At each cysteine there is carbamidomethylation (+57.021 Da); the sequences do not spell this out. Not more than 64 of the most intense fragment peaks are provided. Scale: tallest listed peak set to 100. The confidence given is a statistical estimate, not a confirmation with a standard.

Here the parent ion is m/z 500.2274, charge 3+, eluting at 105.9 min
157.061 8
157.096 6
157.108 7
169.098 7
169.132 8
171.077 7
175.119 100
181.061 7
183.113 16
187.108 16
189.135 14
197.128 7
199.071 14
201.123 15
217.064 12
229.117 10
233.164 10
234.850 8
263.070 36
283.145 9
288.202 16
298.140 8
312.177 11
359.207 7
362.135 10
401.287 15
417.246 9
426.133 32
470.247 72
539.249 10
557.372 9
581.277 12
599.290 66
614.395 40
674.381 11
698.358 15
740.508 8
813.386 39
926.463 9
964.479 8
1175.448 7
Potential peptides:
1) M[Oxidation]DYFLDVESAHR	99%
Mods: oxidation on M1
Calculated monoisotopic mass: 1497.6558 Da
Matched intensity: 63%
Backbone bonds with an ion: 9 of 11
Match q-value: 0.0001
Source protein: Phosphatase and actin regulator 1 (Phactr1, Q2M3X8)
Protein's organism: Mus musculus
Residues the ladder does not order: M1-D2, S9-A10
Peak identities: 157.108 y1-H2O, 175.119 y1, 199.071 b2-CH4SO, 201.123 LD-CO internal, 229.117 LD internal, 263.070 b2, 312.177 y2, 362.135 b3-CH4SO, 426.133 b3, 470.247 y4, 539.249 DYFL internal, 581.277 y5-H2O, 599.290 y5, 698.358 y6, 813.386 y7, 926.463 y8

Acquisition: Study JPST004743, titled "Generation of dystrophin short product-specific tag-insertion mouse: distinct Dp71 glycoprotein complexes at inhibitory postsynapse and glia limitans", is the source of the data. Sampled organism(s): Mus musculus. Proteins were subjected to digestion with trypsin. Note that the data were acquired on Q Exactive with HCD fragmentation.